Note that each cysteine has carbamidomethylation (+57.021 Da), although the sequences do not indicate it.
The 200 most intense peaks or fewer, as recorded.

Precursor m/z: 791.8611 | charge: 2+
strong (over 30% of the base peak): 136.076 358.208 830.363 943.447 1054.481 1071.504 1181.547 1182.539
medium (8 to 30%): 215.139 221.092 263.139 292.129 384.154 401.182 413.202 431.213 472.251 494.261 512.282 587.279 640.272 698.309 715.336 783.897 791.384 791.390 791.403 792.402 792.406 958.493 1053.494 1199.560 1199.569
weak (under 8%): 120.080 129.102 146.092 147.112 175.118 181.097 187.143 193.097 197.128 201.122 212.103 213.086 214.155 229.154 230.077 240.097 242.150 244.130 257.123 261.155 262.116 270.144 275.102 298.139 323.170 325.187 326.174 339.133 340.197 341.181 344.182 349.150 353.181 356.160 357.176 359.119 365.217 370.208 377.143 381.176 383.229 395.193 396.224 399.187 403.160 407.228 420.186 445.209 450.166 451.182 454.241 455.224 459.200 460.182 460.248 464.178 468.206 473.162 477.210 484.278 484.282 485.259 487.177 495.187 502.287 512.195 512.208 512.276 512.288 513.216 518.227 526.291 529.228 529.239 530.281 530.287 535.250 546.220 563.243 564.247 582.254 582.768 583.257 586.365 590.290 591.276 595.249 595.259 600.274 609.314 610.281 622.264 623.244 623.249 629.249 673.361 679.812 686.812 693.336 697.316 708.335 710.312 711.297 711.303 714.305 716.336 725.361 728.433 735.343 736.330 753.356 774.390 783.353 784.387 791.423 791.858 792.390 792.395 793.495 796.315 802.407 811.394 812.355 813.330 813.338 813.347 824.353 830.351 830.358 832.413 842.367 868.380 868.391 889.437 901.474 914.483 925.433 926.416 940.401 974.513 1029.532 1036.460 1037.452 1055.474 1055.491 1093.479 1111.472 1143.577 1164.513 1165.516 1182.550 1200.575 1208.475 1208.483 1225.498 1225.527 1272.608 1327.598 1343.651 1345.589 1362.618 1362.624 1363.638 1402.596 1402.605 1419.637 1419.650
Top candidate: YGYQQIDQDNPNK, very strong, 99%
Modifications: none; Elemental formula: C68H99N19O25; Calculated mass: 1581.7059 Da; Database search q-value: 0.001
Labelled peaks:
- 830.36: y7
- 943.45: y8
- 1071.50: y9
- 136.08: Imm-Y
- 358.21: y3
- 1054.48: y9-NH3
- 1181.55: y10-H2O
- 715.34: y6
- 472.25: y4
- 292.13: int. YQ
- 384.15: b3
- 640.27: b5
- 221.09: b2
- 587.28: y5
- 1199.57: y10
- 1053.49: y9-H2O
- 698.31: y6-NH3
- 349.15: int. GYQ
- 193.10: a2
- 212.10: int. NP
- 1419.65: y12
- 257.12: int. QQ
- 261.16: y2
- 341.18: y3-NH3
- 512.21: b4
- 420.19: int. YQQ
- 753.36: b6
- 1111.47: b9
- 1055.49: y9-NH3 M+1
- 495.19: b4-NH3
- 477.21: int. GYQQ
- 129.10: y1-H2O
- 791.86: prec++
- 455.22: y4-NH3
- 147.11: y1
- 623.24: b5-NH3
- 736.33: b6-NH3
- 926.42: y8-NH3
- 813.34: y7-NH3
- 214.16: int. QI-CO
- 725.36: a6
- 783.35: prec-NH3++
- 1362.62: y11
- 1182.55: y10-H2O M+1
- 473.16: int. DQDN
- 1345.59: y11-NH3
- 340.20: y3-H2O
- 591.28: y10-H2O++
- 242.15: int. QI
- 1200.58: y10 M+1
- 812.36: y7-H2O
- 716.34: y6 M+1
- 868.38: b7
- 357.18: int. QID
- 454.24: y4-H2O
- 356.16: a3
- 359.12: int. DQD
- 1363.64: y11 M+1
- 735.34: b6-H2O
- 925.43: y8-H2O
- 370.21: int. QQI
- 622.26: b5-H2O
- 244.13: y2-NH3
- 1208.48: b10-NH3
- 230.08: int. DN

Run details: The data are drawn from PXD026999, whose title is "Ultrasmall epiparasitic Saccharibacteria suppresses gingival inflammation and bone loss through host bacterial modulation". Sample: Schaalia odontolytica. Sample conditions: material: cell wall; medium: brain heart infusion (BHI) broth; time: 24 h growth; extract: mutanolysin-released cell wall proteins. The digest was prepared with trypsin. Instrument = Orbitrap Fusion.